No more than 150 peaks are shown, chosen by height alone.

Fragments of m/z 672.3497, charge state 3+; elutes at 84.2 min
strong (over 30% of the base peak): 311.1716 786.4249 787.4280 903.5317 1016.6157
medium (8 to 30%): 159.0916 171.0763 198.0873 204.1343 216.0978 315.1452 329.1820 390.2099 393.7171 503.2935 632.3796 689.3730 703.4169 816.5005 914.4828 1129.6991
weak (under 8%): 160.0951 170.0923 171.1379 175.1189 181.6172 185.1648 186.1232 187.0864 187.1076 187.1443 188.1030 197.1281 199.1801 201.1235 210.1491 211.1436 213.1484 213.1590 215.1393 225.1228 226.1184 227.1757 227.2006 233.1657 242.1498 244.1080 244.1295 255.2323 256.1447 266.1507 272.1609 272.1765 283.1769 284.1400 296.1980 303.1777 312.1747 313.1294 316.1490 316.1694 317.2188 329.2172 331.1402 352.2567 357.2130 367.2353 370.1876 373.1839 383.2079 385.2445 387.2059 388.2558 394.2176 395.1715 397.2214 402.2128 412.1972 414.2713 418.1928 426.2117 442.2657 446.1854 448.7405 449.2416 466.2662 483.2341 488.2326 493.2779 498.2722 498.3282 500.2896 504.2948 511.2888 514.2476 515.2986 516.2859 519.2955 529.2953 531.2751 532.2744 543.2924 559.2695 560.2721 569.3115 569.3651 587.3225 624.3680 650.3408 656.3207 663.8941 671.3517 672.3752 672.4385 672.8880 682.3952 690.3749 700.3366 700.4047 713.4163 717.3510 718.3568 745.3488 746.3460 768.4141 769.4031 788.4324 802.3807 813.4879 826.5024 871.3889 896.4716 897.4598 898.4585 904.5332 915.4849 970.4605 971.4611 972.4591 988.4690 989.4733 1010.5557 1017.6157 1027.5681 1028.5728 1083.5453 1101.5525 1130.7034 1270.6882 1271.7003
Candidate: AGWMLWGSVIQPWLSQR
Posterior probability: 0.99
Modifications: none; Precursor error: +1.3 ppm; Explained intensity: 50%; Organism: Drosophila melanogaster; Neutral mass: 2014.027 Da; Residues whose order the peaks leave open: A1-W3, G7-V9
Annotation: 786.4249: y6 | 311.1716: int LSQ-H2O | 787.4280: y6 M+1 | 159.0916: imm(W) | 914.4828: y7 | 329.1820: int LSQ | 689.3730: y5 | 503.2935: y4 | 315.1452: b3 | 393.7171: y6^2 | 390.2099: y3 | 897.4598: y7-NH3 | 915.4849: y7 M+1 | 1027.5681: y8 | 970.4605: b9-H2O | 559.2695: b5 | 788.4324: y6 M+2 | 446.1854: b4 | 226.1184: int GSV-H2O | 745.3488: b6 | 531.2751: a5 | 448.7405: y7-H2O^2 | 175.1189: y1 | 871.3889: b8-H2O | 394.2176: y6^2 M+1 | 898.4585: y7-NH3 M+1 | 690.3749: y5 M+1 | 1028.5728: y8 M+1 | 244.1295: int GSV | 971.4611: b9-H2O M+1 | 769.4031: y6-NH3 | 1270.6882: y11 | 357.2130: int GSVI | 488.2326: int GWML | 988.4690: b9 | 331.1402: int WGS | 418.1928: a4 | 313.1294: int WGS-H2O | 717.3510: a6 | 560.2721: b5 M+1 | 373.1839: y3-NH3 | 504.2948: y4 M+1 | 316.1490: b3 M+1 | 449.2416: y7-H2O^2 M+1 | 1101.5525: b10 | 989.4733: b9 M+1 | 1271.7003: y11 M+1 | 746.3460: b6 M+1 | 532.2744: a5 M+1 | 397.2214: int PWL | 303.1777: y2 | 896.4716: y7-H2O | 972.4591: b9-H2O M+2 | 160.0951: imm(W) M+1 | 718.3568: a6 M+1 | 1083.5453: b10-H2O | 768.4141: y6-H2O | 412.1972: int QPW | 312.1747: int LSQ-H2O M+1

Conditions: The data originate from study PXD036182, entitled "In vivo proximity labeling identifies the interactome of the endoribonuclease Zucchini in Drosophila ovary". Origin (species): Drosophila melanogaster. TurboID proximity labeling in Drosophila ovaries was used to map the proximal proteome of the piRNA biogenesis endoribonuclease Zucchini (Zuc). Biotinylated peptides from ovaries expressing Zuc-TurboID were compared with a control TurboID construct, here a nuclear export signal (NES) TurboID. The digestion used trypsin. Acquisition: HCD on Orbitrap Eclipse.